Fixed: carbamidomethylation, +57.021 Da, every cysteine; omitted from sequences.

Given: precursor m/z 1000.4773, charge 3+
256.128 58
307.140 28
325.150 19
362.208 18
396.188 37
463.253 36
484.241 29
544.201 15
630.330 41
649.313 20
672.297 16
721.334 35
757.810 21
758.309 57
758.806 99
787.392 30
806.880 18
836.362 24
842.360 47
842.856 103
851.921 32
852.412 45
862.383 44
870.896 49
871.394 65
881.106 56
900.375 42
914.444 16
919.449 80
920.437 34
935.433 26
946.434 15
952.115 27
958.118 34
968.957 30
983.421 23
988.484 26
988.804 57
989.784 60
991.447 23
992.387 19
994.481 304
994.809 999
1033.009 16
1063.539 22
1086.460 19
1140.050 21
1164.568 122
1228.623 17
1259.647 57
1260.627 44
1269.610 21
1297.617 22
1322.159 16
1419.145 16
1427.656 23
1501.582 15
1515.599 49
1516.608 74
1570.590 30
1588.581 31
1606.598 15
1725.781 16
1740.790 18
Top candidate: QDDANKPSLRGDEGQEPVKVDEETSQK (confidence 90%)
PTMs: none | Chemical formula: C122H199N37O51 | Monoisotopic mass: 2998.4116 Da | Precursor error: -0.5 ppm | Backbone bonds with an ion: 13 of 26 | Protein: Uncharacterized protein (MXAN_4833, Q1D2X9) | Species: Myxococcus xanthus | Order not fixed by the main ion series: Q1-D2, A4-N5, P7-D12, G14-E16, P17-V18, S25-K27
Fragment matches:
256.128 58 unassigned
307.140 28 unassigned
325.150 19 unassigned
362.208 18 y3
396.188 37 unassigned
463.253 36 y4
484.241 29 unassigned
544.201 15 b5
630.330 41 y11(2+)
649.313 20 b12(2+)
672.297 16 b6
721.334 35 y6
757.810 21 unassigned
758.309 57 unassigned
758.806 99 unassigned
787.392 30 y14(2+)
806.880 18 unassigned
836.362 24 y7
842.360 47 unassigned
842.856 103 unassigned
851.921 32 y15(2+)
852.412 45 unassigned
862.383 44 b16-NH3(2+)
870.896 49 b16(2+)
871.394 65 b16(2+) 13C
881.106 56 y24(3+)
900.375 42 unassigned
914.444 16 unassigned
919.449 80 y25(3+)
920.437 34 unassigned
935.433 26 y8
946.434 15 unassigned
952.115 27 unassigned
958.118 34 unassigned
968.957 30 b18(2+)
983.421 23 unassigned
988.484 26 unassigned
988.804 57 unassigned
989.784 60 unassigned
991.447 23 unassigned
992.387 19 unassigned
994.481 304 precursor-H2O(3+)
994.809 999 precursor-NH3(3+)
1033.009 16 b19(2+)
1063.539 22 y9
1086.460 19 unassigned
1140.050 21 b21(2+)
1164.568 122 y21(2+)
1228.623 17 y22(2+)
1259.647 57 y11
1260.627 44 unassigned
1269.610 21 unassigned
1297.617 22 b12
1322.159 16 unassigned
1419.145 16 unassigned
1427.656 23 y26-NH3(2+)
1501.582 15 unassigned
1515.599 49 unassigned
1516.608 74 unassigned
1570.590 30 unassigned
1588.581 31 unassigned
1606.598 15 unassigned
1725.781 16 unassigned
1740.790 18 b16

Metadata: Sampled organism(s): Myxococcus xanthus DK 1622. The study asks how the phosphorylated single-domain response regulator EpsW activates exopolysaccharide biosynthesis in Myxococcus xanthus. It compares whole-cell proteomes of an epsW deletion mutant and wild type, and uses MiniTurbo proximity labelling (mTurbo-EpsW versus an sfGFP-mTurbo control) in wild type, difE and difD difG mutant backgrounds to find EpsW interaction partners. Experimental condition: strain: DK1622 background; material: cells. Proteolytic enzyme: trypsin. Fragmentation was carried out by HCD, with Orbitrap Exploris 480 as the instrument.